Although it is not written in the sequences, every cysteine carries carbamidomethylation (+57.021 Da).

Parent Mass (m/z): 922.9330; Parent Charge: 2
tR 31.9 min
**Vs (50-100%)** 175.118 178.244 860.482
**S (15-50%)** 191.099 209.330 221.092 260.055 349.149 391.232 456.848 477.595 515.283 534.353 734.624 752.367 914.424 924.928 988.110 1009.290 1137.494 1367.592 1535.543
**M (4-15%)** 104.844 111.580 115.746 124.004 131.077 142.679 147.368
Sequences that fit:
  GYQLMVAQSDERYER	0.90
Theoretical neutral mass: 1843.8523 Da
Mass error: -0.5 ppm
Intensity explained: 23%
Backbone bonds with an ion: 4 of 14
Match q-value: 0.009
Precursor neutral mass: 1843.851 Da
Peak labels: 175.118: y1 | 221.092: b2 | 349.149: b3 | 752.367: y5 | 914.424: p-NH3²⁺

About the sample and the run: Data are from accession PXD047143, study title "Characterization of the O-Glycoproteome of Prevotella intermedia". Species sampled: Prevotella intermedia ATCC 25611 = DSM 20706. The sample: strain: ATCC 25611. Enzyme: trypsin. The spectra were recorded on Orbitrap Fusion Lumos.